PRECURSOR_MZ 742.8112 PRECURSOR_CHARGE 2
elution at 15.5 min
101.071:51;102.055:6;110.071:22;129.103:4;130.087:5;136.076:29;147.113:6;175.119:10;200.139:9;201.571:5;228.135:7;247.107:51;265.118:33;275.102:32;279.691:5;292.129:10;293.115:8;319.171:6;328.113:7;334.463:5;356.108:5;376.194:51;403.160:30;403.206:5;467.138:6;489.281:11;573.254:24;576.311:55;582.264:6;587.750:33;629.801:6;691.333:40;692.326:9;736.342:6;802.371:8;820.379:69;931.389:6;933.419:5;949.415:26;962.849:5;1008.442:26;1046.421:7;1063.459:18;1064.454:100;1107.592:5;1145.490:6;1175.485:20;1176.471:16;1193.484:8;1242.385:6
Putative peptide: EYQN[Deamidated]EEDSLGGSR
Assignment confidence: confident
PTMs: deamidation on N4; Molecular formula: C59H89N17O28; Calculated mass: 1483.6063 Da; Organism: Homo sapiens
Matched peaks:
immonium Q 101.07
a1+ 102.06
immonium Y 136.08
y1+ 175.12
int LGG 228.14
a2+ 265.12
b2-H2O+ 275.10
int YQ 292.13
b2+ 293.12
y3+ 319.17
y4+ 376.19
b3-H2O+ 403.16
y5+ 489.28
y6+ 576.31
y11-H2O++ 587.75
y7+ 691.33
y8-H2O+ 802.37
y8+ 820.38
y9+ 949.42
y10-H2O+ 1046.42
y10+ 1064.45
y11-NH3+ 1175.49

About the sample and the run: Derived from Homo sapiens. Sample conditions: method: Q Exactive, LC-MS/MS. The protease here was trypsin. Fragmentation type: HCD.